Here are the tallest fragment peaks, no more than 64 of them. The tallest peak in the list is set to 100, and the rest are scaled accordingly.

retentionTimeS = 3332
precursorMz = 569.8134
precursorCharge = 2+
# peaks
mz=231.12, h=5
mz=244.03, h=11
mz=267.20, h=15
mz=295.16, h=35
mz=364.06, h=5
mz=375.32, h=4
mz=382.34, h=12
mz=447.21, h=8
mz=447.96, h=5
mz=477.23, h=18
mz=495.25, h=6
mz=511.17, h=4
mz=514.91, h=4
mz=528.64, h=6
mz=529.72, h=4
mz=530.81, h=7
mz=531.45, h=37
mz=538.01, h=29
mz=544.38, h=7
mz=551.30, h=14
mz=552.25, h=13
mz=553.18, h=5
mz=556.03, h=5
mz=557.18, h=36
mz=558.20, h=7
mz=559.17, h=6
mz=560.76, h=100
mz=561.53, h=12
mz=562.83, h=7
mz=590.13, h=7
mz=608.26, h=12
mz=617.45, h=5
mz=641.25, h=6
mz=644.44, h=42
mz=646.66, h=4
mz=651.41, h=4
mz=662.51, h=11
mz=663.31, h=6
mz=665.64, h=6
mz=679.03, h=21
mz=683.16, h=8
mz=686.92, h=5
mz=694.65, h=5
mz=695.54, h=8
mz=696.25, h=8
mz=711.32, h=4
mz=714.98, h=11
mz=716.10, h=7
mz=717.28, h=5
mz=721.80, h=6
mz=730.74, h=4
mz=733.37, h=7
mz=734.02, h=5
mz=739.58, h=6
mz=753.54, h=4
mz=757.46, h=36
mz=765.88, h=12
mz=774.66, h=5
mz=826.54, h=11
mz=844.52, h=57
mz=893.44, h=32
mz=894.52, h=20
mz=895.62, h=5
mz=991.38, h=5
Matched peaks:
531.45	y5
644.44	y6 +L
757.46	y7 +I
844.52	y8 +S
295.16	b2 +M(ox)F
382.34	b3 +S
495.25	b4 +I
608.26	b5 +L
893.44	b8 +PTS
739.58	y7-18
826.54	y8-18
364.06	b3-18
477.23	b4-18
267.20	a2
560.76	precursor-18^2
894.52	b8 isotope
Proposed sequence: M(ox)FSILPTSVK
Probability: 99%
Could also be: nothing close
Modifications: oxidation on M1 | Formula: C52H87N11O15S | Calculated mass: 1137.6104 Da | Error: +1.6 ppm | Intensity explained: 54% | Cleavages seen: 5 of 9 | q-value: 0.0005 | Protein match: von Willebrand factor A domain-containing protein 7 (A0A8W8N557) | Organism: Magallana gigas

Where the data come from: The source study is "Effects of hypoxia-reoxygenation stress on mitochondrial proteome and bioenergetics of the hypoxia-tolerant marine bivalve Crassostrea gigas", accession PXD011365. The sample material stems from Magallana gigas. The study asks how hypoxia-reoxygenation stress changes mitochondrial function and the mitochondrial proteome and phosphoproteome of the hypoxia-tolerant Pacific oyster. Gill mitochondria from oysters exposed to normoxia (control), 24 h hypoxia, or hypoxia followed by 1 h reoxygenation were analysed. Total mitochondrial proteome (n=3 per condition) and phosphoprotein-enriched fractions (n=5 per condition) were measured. Conditions of this sample: material: gill mitochondria. Digestion: trypsin. Fragmented by CID. Fragment m/z values are accurate only to about 0.5.